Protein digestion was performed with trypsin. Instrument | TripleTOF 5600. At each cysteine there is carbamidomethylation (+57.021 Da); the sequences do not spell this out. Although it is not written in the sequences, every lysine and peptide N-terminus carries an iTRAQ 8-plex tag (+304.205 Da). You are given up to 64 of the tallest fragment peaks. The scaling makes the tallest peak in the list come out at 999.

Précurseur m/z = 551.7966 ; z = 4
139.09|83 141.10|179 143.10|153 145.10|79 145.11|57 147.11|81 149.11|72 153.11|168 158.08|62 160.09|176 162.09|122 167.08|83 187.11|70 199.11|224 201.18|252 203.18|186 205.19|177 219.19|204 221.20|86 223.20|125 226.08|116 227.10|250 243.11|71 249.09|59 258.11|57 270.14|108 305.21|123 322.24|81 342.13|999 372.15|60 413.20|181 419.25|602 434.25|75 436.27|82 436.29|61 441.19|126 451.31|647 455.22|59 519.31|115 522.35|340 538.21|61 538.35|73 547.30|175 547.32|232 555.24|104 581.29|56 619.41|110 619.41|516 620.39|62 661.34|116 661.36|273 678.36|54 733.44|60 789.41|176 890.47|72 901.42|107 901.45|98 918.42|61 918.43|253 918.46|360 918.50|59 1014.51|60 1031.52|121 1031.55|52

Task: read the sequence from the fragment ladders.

The neutral mass calculated from the precursor m/z 551.7966 and charge 4+ is 2203.157 Da.

y ladder (C-terminus first), start = water + proton (19.018):
y1 451.31: +432.29 = K(+304.21)
y2 522.35: +71.04 = A
y3 619.41: +97.06 = P
y4 733.44: +114.03 = N
From the final y ion to the whole peptide (MH+): 1470.72 = a gap that this step does not resolve

b series from the N-terminal end, starting value H+ (1.007):
b1 419.25: +418.24 = N with the terminal +304.21
b2 547.32: +128.07 = Q
b3 661.36: +114.04 = N
b4 789.41: +128.05 = Q
b5 918.46: +129.05 = E
b6 1031.55: +113.09 = L/I

Given the precursor mass, the b ion at 1031.55 and the y ion at 733.44 break bonds that are 440.18 apart: a gap that this step does not resolve

Combined: NQNQEL[440.18]NPAK. These steps give only the mass of each gap. Read L as L or I.

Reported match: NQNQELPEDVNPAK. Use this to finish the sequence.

- PEDV: calculated 440.191, observed 440.18
The whole peptide comes to 2203.169 Da, against 2203.157 measured.

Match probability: 0.99
Explained peaks: [(305.21, "whole tag"), (342.13, "internal-PED"), (372.15, "internal-NQE"), (419.25, "b(1)"), (441.19, "internal-PEDV"), (451.31, "y(1)"), (519.31, "a(2)"), (522.35, "y(2)"), (547.30, "parent-H2O 4+"), (547.32, "b(2)"), (555.24, "internal-PEDVN"), (619.41, "y(3)"), (661.36, "b(3)"), (733.44, "y(4)"), (789.41, "b(4)"), (901.42, "b(5)-NH3"), (918.46, "b(5)"), (1014.51, "b(6)-NH3"), (1031.55, "b(6)")]